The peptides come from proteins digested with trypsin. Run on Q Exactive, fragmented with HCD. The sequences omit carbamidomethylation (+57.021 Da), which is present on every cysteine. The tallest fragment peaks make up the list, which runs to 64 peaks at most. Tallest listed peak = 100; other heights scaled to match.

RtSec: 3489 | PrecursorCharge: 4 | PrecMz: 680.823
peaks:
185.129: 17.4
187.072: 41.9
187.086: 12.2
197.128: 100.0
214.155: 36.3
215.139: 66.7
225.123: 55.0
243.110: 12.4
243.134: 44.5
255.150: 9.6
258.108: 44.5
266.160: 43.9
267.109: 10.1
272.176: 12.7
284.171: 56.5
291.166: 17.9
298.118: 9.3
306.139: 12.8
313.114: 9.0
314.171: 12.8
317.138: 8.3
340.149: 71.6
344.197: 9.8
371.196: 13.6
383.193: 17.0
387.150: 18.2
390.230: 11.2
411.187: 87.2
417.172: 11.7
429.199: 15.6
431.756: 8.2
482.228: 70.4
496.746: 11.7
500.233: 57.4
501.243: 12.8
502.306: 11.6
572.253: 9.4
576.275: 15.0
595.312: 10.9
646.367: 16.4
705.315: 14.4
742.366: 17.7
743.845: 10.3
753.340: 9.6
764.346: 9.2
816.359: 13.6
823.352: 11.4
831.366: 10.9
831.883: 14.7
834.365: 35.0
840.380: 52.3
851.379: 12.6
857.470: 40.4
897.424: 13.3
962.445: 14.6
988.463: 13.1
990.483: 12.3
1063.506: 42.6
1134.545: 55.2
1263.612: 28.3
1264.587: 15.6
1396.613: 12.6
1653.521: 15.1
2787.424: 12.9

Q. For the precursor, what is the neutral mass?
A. From (m/z − 1.00728) × 4 we get 2719.263 Da.

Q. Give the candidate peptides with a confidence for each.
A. EIDAALEWLSSNQEATKEEYEHK, probability 0.99

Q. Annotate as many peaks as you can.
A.
411.187 b4-H2O
340.149 b3-H2O
482.228 b5-H2O
215.139 a2
500.233 b5
284.171 y2
1134.545 y9
225.123 b2-H2O
840.380 y14(2+)
243.134 b2
258.108 QE internal
266.160 y2-H2O
1063.506 y8
187.072 DA internal
834.365 y6
742.366 b7
185.129 AL internal
429.199 b4
576.275 y4
962.445 y7
705.315 y5
816.359 y6-H2O
371.196 IDAA internal
314.171 ALE internal
243.110 NQ internal
417.172 SSNQ internal
595.312 b6-H2O
831.366 y14-H2O(2+)
267.109 EH internal
753.340 y12(2+)

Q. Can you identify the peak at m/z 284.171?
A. The signal at m/z 284.171 is annotated y2: the last 2 residues (HK), charge 1+.